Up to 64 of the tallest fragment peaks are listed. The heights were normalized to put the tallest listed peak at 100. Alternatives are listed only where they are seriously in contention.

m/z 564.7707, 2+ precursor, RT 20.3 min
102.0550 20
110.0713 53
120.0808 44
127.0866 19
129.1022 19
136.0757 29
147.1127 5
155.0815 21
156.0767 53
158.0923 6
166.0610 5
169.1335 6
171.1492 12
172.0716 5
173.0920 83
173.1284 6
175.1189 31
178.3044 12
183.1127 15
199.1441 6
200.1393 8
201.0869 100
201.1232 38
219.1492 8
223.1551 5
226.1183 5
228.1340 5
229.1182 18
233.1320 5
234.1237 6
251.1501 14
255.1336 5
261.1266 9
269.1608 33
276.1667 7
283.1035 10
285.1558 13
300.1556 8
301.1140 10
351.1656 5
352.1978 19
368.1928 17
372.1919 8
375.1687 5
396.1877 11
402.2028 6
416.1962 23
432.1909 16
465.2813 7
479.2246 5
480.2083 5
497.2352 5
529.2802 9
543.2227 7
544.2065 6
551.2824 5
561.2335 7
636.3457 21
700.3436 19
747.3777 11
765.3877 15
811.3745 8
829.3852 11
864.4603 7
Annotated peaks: 156.0767 y1 +H, 269.1608 y2 +I, 416.1962 y3 +M[Oxidation], 529.2802 y4 +I, 700.3436 y6 +GN, 829.3852 y7 +E, 201.0869 b2 +AE, 300.1556 b3 +V, 251.1501 y2-H2O, 352.1978 y3-CH4SO, 465.2813 y4-CH4SO, 636.3457 y6-CH4SO, 765.3877 y7-CH4SO, 811.3745 y7-H2O, 864.4603 y8-CH4SO, 173.0920 a2, 283.1035 int. EGN-H2O, 285.1558 int. GNI, 301.1140 int. EGN, 375.1687 int. NIM[Oxidation], 432.1909 int. GNIM[Oxidation], 102.0550 E immonium, 110.0713 H immonium
Proposed peptide: AEVEGNIM[Oxidation]IH, 99%
Mods: oxidation on M8 | Formula: C47H77N13O17S | Theoretical neutral mass: 1127.5281 Da | Error: -1.1 ppm | Share of listed intensity explained: 55% | Bonds covered: 7 of 9 | Measured neutral mass: 1127.527 Da | Termini: one end was not made by the enzyme | Residues the ladder does not order: A1-E2, G5-N6

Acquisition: This one is from Scylla paramamosain. Gill proteins extracted with 8 M urea and sonication, cleaned up, separated by SDS-PAGE in five fractions, in-gel trypsin digestion, fractions pooled; C18 nanoLC with 194 min gradient on Orbitrap Fusion Lumos, DDA HCD; MaxQuant LFQ. Proteins were subjected to digestion with trypsin. Recorded with HCD fragmentation (instrument: Orbitrap Fusion Lumos).